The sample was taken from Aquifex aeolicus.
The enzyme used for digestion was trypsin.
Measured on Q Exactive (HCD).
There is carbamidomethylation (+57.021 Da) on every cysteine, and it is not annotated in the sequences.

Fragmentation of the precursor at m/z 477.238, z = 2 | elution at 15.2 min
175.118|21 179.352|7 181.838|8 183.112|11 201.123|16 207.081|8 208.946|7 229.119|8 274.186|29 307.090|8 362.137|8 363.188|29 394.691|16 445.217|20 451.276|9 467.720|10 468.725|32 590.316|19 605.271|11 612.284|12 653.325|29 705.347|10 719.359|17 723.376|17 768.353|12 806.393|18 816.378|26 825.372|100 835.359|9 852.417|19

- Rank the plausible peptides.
  KGDYSEVR
ID confidence: very high
Next best: -

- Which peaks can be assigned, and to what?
  y1 at 175.118; y2 at 274.186; y5 at 653.325; y6 at 768.353; y7 at 825.372; prec-17^2 at 468.725; internal EV-28 at 201.123; internal EV at 229.119
Probable second peptide in the scan: M(ox)SENLSEK (2+, m/z 477.22): y3 at 363.188; y5 at 590.316; y6 at 719.359; y7 at 806.393